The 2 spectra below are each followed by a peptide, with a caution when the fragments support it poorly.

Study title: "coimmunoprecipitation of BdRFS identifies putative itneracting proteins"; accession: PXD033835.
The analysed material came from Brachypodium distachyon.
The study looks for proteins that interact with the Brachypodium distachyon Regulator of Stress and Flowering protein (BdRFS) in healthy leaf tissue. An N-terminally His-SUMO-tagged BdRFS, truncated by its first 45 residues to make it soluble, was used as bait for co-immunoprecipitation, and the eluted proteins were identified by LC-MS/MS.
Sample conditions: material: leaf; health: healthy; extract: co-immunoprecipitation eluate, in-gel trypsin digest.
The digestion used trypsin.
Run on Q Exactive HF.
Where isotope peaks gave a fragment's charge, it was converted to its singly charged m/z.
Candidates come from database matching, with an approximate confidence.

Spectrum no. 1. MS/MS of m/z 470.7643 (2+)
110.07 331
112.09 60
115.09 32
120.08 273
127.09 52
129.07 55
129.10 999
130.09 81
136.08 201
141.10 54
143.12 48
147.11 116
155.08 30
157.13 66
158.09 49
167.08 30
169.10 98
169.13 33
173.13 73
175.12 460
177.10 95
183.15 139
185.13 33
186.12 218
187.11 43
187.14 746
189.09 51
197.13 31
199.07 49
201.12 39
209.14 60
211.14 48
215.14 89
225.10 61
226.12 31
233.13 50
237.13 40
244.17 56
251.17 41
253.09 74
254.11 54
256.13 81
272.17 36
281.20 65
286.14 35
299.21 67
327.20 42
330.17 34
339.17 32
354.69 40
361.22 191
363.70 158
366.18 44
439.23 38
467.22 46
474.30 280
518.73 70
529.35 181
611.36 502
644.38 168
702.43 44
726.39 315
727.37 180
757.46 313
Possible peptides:
1) TLDHLSVR (prob. 50%)
2) TLDHISVR (prob. 50%)
Fragment annotation for the leading candidate:
y1 +R: 175.12
y3 +SV: 361.22
y4 +L: 474.30
y5 +H: 611.36
y6 +D: 726.39
y6(2+): 363.70
b2 +TL: 215.14
b3 +D: 330.17
b4 +H: 467.22
y1-NH3: 158.09
y6-H2O(2+): 354.69
b2-H2O: 197.13
a2: 187.14
a4: 439.23
internal SV-H2O: 169.10
internal LS-CO: 173.13
internal SV: 187.11
internal LS: 201.12
internal DH-CO: 225.10
internal DH: 253.09
internal LDH: 366.18
imm(H): 110.07
imm(R-NH3): 112.09

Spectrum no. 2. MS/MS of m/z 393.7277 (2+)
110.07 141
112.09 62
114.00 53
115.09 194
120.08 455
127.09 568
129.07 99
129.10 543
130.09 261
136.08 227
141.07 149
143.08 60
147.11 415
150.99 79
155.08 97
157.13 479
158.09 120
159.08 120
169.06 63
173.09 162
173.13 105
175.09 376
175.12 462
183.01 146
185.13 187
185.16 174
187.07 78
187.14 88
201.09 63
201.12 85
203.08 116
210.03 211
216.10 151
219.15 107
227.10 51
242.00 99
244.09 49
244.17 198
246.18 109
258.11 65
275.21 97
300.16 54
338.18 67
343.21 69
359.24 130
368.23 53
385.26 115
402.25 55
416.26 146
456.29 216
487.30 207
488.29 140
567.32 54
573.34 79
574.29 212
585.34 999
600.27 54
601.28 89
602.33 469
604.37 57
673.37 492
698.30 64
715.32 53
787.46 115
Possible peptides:
1) LADAAVAR (prob. 80%)
Fragment annotation:
y1 +R: 175.12
y4 +AVA: 416.26
y5 +A: 487.30
y6 +D: 602.33
y7 +A: 673.37
b2 +LA: 185.13
b3 +D: 300.16
y1-NH3: 158.09
a2: 157.13
internal ADA: 258.11
imm(R-NH3): 112.09